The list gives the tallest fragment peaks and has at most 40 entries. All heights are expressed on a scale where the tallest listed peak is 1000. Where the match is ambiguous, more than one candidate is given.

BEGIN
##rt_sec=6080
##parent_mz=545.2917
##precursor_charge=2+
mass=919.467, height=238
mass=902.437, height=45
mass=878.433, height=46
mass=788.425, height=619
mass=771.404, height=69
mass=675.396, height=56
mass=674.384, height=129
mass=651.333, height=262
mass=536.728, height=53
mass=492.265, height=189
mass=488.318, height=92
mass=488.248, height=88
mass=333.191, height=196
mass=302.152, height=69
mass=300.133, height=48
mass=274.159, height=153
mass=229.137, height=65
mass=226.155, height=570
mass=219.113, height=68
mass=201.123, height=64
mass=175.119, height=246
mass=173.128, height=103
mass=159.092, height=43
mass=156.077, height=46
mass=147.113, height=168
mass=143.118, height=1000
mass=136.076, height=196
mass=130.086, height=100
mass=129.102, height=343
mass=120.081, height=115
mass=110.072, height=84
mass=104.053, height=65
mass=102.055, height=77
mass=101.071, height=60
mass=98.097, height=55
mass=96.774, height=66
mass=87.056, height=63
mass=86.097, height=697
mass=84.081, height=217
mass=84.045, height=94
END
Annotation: y1 at 175.119, y4 at 488.318, y6 at 674.384, y7 at 788.425, y8 at 919.467, b2 at 302.152, y7-NH3 at 771.404, y8-NH3 at 902.437, a1 at 143.118, a2 at 274.159, int. TV-CO at 173.128, int. TV at 201.123, Imm-E-H2O at 84.045, Imm-L/I at 86.097, Imm-N at 87.056, Imm-E at 102.055, Imm-M at 104.053
Best match: (cam)-LMNGEITVR
Match probability: 0.80
Other candidates: none close

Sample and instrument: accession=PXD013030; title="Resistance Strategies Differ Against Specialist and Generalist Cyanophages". Conditions of this sample: organism: Synechococcus; treatment: cyanophage infection. Peptides were generated by digestion with trypsin. Measured on Q Exactive (HCD).